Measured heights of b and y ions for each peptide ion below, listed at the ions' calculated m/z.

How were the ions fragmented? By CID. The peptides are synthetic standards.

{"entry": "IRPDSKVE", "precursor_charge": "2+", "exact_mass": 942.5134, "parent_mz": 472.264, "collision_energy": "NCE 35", "mzs": [398.737,697.399,482.272,462.256,247.129,674.336,270.192,349.203,569.304,148.060,415.722,796.468,375.224,285.156], "intensities": [100,59,52,39,27,18,13,12,9,7,5,5,2,1], "annotation": ["b7²⁺","b6","b4","y4","y2","y6","b2","b6²⁺","b5","y1","y7²⁺","b7","y3","b5²⁺"]}

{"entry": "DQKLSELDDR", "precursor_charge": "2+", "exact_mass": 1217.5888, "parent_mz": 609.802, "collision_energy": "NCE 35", "mzs": [647.299,734.332,552.288,847.416,522.746,488.259,290.146,485.272,929.457,518.257,814.430,572.304,975.511,1044.484,175.119,244.093,324.153,372.188,405.173,701.346,286.656,424.211], "intensities": [100,85,67,48,41,33,30,26,22,19,19,15,15,15,11,7,7,7,7,7,4,4], "annotation": ["y5","y6","y9²⁺","y7","b9²⁺","y8²⁺","y2","b4","b8","y4","b7","b5","y8","b9","y1","b2","y5²⁺","b3","y3","b6","b5²⁺","y7²⁺"]}

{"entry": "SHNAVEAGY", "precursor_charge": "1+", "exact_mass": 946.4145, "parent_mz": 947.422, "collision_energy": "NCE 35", "mzs": [709.326,638.289,766.348,509.247,410.178,723.331,339.141,439.182,609.288,538.251], "intensities": [100,81,54,53,29,20,13,5,4,3], "annotation": ["b7","b6","b8","b5","b4","y7","b3","y4","y6","y5"]}

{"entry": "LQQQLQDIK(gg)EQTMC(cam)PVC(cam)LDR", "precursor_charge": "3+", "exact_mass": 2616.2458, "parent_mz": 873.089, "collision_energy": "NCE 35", "mzs": [759.382,919.412,825.873,1050.453,967.521,1060.500,1151.501,563.261,1188.559,854.437,1124.530,1003.958,611.351,849.928,739.410,784.407,939.929,1222.074,498.267,1209.659,1279.559,370.208,460.210,733.884,882.416,929.943,1408.602,403.230,662.329,704.805,576.254,640.283,669.854,1108.019,290.146,525.730,1028.004,1164.561,1338.701,380.195,605.333,978.469,1466.760,1698.848,1567.807,1650.740], "intensities": [100,62,41,32,31,31,28,26,23,22,22,15,14,14,12,12,12,9,8,7,7,6,6,6,6,6,6,5,5,5,4,4,4,4,3,3,3,3,3,2,2,2,2,2,1,1], "annotation": ["y6","y7","y12²⁺","y8","b8","y16²⁺","y9","y4","y18²⁺","b7","y17²⁺","y15²⁺","b5","b13²⁺","b6","b12²⁺","y14²⁺","b19²⁺","b4","b9","y10","b3","y7²⁺","b11²⁺","y13²⁺","b14²⁺","y11","y3","y5","y11²⁺","y9²⁺","y10²⁺","b10²⁺","b17²⁺","y2","y8²⁺","b16²⁺","b18²⁺","b10","y6²⁺","b9²⁺","b15²⁺","b11","b13","b12","y12"]}

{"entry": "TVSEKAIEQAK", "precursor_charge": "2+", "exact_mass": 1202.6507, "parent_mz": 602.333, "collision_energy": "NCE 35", "mzs": [493.761,1003.542,417.198,502.275,916.510,201.123,588.335,787.467,288.155,458.759,330.190,365.211,545.293], "intensities": [100,32,27,12,11,8,8,7,4,3,1,1,1], "annotation": ["b9²⁺","y9","b4","y9²⁺","y8","b2","y5","y7","b3","y8²⁺","y6²⁺","b7²⁺","b5"]}

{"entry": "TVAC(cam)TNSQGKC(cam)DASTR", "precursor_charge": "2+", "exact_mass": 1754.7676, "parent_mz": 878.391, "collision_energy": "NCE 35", "mzs": [778.333,742.814,434.236,894.410,709.293,1322.546,1109.500,1223.543,734.314,1324.591,662.799,837.388,1022.468,549.263,827.867,1555.659,363.199,1393.583,432.191,612.275,1207.519,1484.622,276.167,555.254,647.282,661.777,862.372,1581.663,1047.489], "intensities": [100,37,34,33,30,22,19,17,14,13,12,11,11,10,7,6,5,4,3,3,3,3,2,2,2,2,2,2,1], "annotation": ["y14²⁺","y13²⁺","y4","y8","y6","b12","y10","y11","b7","y12","y12²⁺","y7","y9","y5","y15²⁺","y14","y3","b13","b4","y11²⁺","b11","y13","y2","y10²⁺","b6","b12²⁺","b8","b15","b10"]}

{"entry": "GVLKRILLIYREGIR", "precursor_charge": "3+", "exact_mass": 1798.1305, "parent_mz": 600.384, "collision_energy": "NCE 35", "mzs": [813.017,756.475,623.388,727.964,822.028,345.224,510.303,474.267,663.443,585.392,765.486,566.846,793.432,893.629,554.377,780.545,175.119,503.860,667.461,1006.714,199.642,397.219,447.318,453.761,390.776,398.276,701.438,871.562,288.203,630.368,270.181,334.234,1169.777,277.692,315.688,906.516], "intensities": [100,59,35,35,23,20,17,16,14,13,13,10,10,10,9,8,7,6,6,6,5,5,5,5,4,4,4,4,3,3,2,2,2,1,1,1], "annotation": ["b14²⁺","b13²⁺","y10²⁺","b12²⁺","y13²⁺","y3","y8²⁺","y4","b11²⁺","b10²⁺","y12²⁺","y9²⁺","y6","b8","b5","b7","y1","b9²⁺","b6","b9","b4²⁺","y6²⁺","b8²⁺","y7²⁺","b7²⁺","b4","y11²⁺","y14²⁺","y2","y5","b3","b6²⁺","b10","b5²⁺","y5²⁺","y7"]}

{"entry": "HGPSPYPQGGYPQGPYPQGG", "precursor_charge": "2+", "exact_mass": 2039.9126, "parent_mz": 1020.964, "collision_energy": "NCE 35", "mzs": [900.421,1141.506,954.937,1683.755,1366.617,983.448,358.172,675.310,1305.586,736.341,864.400,842.381,1238.559,978.443,921.421,1423.639,1177.527,618.288,803.368,712.323,890.908,521.235,1402.639,1565.702,619.783,639.289,683.812,760.849,1063.484,476.225,571.257,1120.506,379.172], "intensities": [100,75,64,49,45,41,38,29,23,20,20,19,16,13,12,12,10,9,9,7,7,6,6,6,4,4,4,4,4,3,3,3,1], "annotation": ["y9","b11","b18²⁺","b16","b13","b19²⁺","y4","y7","y13","b7","b8","b16²⁺","b12","b10","b9","b14","y12","y6","y8","b14²⁺","b17²⁺","y5","y14","y15","b12²⁺","b6","b13²⁺","b15²⁺","y10","b5","b11²⁺","y11","b4"]}

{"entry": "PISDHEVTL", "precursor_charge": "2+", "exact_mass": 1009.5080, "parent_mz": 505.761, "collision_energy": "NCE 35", "mzs": [440.214,778.373,800.378,233.150,389.690,340.156,879.421,679.305,461.261,550.262,211.144,457.235,357.177,598.320,413.203,913.463,400.693,713.346,298.176,332.218,275.635,299.663], "intensities": [100,93,45,36,36,23,22,20,12,12,11,9,6,6,5,5,4,4,3,3,1,1], "annotation": ["b8²⁺","b7","y7","y2","b7²⁺","b6²⁺","b8","b6","y4","b5","b2","y8²⁺","y6²⁺","y5","b4","y8","y7²⁺","y6","b3","y3","b5²⁺","y5²⁺"]}

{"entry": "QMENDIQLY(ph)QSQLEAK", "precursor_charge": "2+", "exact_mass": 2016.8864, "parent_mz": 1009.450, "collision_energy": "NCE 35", "mzs": [945.421,1046.455,1159.539,803.426,1287.598,675.367,1400.682,972.445,460.277,731.303,859.361,879.901,1515.709,1629.752,347.193,815.380,389.149,503.192,588.335,700.845,1215.475,1343.534,1758.795,1800.751,618.219,758.358,1671.708], "intensities": [100,29,24,13,10,9,8,7,6,6,5,5,5,4,3,3,2,2,2,2,2,2,2,2,1,1,1], "annotation": ["y15²⁺","y8","y9","y7","y10","y6","y11","b8","y4","b6","b7","y14²⁺","y12","y13","y3","y13²⁺","b3","b4","y5","y11²⁺","b9","b10","y14","b14","b5","y12²⁺","b13"]}

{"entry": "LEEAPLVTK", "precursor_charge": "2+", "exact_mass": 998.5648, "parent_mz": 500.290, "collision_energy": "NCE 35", "mzs": [757.445,243.134,628.403,557.366,443.214,372.177,886.488,248.160,443.748,379.226,752.419,853.467], "intensities": [100,44,19,17,10,8,5,4,4,3,3,1], "annotation": ["y7","b2","y6","y5","b4","b3","y8","y2","y8²⁺","y7²⁺","b7","b8"]}

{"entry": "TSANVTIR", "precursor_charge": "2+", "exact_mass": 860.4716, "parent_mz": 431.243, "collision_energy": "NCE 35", "mzs": [673.399,389.251,602.362,189.087,488.319,473.235,288.203,374.167,760.431,337.203,175.119,380.719,260.124,687.367,574.283], "intensities": [100,72,42,28,24,19,10,9,8,7,6,5,3,3,2], "annotation": ["y6","y3","y5","b2","y4","b5","y2","b4","y7","y6²⁺","y1","y7²⁺","b3","b7","b6"]}